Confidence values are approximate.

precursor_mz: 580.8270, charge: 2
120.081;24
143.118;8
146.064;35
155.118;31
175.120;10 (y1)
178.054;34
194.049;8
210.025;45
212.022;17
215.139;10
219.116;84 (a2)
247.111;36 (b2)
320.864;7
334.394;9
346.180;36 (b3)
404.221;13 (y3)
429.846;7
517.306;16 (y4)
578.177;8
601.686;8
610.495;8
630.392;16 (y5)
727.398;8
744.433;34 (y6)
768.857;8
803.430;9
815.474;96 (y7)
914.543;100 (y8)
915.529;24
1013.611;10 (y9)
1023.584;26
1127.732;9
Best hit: M(ox)VVANLLQTR
Chance of being right: 99%
Mods: oxidation on M1
Molecular formula: C49H89N15O15S
Theoretical neutral mass: 1159.6383 Da
Mass error: +1.0 ppm
Matched intensity: 57%
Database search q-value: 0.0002
Stretches of unproven order: Q8-T9

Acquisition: For digestion, trypsin was used. Setup: Q Exactive, HCD.